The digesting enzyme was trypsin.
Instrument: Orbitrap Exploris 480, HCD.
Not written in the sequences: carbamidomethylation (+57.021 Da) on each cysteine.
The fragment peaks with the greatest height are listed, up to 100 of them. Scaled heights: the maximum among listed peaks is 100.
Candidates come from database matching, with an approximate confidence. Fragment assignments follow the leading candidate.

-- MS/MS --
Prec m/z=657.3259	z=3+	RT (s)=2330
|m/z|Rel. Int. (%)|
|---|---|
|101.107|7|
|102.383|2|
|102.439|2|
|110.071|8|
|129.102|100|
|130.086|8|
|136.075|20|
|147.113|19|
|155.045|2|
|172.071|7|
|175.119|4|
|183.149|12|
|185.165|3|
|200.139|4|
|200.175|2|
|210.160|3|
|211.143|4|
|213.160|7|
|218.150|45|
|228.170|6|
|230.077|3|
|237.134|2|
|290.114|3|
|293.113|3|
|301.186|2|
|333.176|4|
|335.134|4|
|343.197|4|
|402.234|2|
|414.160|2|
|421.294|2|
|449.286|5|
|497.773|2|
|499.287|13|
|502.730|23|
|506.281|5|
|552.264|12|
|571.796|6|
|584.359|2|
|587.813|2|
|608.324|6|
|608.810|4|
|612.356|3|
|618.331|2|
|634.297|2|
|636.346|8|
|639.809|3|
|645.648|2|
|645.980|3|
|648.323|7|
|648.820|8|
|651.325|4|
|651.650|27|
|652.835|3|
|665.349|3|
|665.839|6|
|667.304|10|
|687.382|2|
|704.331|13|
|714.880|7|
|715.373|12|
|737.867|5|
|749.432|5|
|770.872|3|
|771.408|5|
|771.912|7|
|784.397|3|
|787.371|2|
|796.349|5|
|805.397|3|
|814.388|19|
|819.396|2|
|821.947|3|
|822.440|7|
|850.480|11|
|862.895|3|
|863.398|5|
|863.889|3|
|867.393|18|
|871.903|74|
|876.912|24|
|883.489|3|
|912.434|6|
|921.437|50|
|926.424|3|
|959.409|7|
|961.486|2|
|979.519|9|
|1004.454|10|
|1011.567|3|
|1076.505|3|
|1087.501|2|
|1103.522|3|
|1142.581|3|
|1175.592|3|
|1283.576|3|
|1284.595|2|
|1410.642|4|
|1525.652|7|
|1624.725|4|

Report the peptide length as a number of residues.
It contains 18 residues.

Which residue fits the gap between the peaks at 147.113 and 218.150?
Observed 71.037, residue mass 71.037, matched to alanine (A).

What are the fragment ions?
- y1, 147.11
- y2, 218.15
- y3, 333.18
- y7, 667.30
- y8, 796.35
- y9, 959.41
- y14²⁺, 770.87
- y15²⁺, 814.39
- y16²⁺, 871.90
- y17²⁺, 921.44
- b2, 228.17
- b3, 343.20
- b6, 687.38
- b9²⁺, 506.28
- b10²⁺, 587.81
- b14²⁺, 737.87
- b15²⁺, 819.40
- b16²⁺, 876.91
- b17²⁺, 912.43
- y1-H2O, 129.10
- y1-NH3, 130.09
- y2-H2O, 200.14
- y16-H2O²⁺, 862.90
- b2-H2O, 210.16
- b2-NH3, 211.14
- b9-NH3²⁺, 497.77
- a1, 101.11
- a2, 200.18
- p-H2O³⁺, 651.33
- p-NH3³⁺, 651.65
- int. GGG, 172.07
- int. YE, 293.11
- int. GGGY, 335.13
- immonium Y, 136.08
- y16-H2O²⁺ isotope, 863.40

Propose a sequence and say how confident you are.
KVDSTRPVQYEGGGYDAK
Certainty: 99%

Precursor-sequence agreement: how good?
The calculated m/z comes out at 657.3253, for an error of +0.9 ppm.

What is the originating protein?
beta-galactosidase (lacZ_15, A0A6N2X1W8, Bacteroides intestinalis), residues 494 to 511 (shared; other genes: 2).